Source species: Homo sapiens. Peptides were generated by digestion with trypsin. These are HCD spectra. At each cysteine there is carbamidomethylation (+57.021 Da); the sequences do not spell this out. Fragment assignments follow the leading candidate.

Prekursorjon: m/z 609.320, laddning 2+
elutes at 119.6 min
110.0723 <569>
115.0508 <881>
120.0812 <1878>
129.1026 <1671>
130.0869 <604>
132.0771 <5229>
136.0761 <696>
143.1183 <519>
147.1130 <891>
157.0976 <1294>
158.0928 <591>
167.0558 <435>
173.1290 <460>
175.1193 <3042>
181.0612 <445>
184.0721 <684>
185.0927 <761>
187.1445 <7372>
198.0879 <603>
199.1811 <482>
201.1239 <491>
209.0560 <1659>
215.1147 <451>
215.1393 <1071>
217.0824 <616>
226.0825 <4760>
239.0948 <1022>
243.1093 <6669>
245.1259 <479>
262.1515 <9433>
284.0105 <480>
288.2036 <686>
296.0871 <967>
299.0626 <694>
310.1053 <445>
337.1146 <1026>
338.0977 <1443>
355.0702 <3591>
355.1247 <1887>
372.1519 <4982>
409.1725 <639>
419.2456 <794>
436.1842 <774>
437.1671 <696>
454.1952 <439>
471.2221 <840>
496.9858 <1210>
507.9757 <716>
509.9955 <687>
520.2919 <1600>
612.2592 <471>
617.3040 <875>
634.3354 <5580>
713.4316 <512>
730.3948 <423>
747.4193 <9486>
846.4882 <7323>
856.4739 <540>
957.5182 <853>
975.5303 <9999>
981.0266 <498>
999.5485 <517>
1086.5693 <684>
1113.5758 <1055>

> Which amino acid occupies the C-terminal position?
R, arginine.

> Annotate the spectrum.
y1 175.1193; y2 288.2036; y3 419.2456; y4 520.2919; y5 634.3354; y6 747.4193; y7 846.4882; y8 975.5303; b2 243.1093; b3 372.1519; b4 471.2221; y1-NH3 158.0928; y5-NH3 617.3040; y6-NH3 730.3948; y8-H2O 957.5182; y9-NH3 1086.5693; b2-NH3 226.0825; b3-NH3 355.1247; b4-NH3 454.1952; a2 215.1147

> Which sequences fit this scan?
NQEVINTMLR (very high, 99%)

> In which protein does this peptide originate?
High affinity cAMP-specific and IBMX-insensitive 3',5'-cyclic phosphodiesterase 8A (PDE8A, O60658), residues 700 to 709.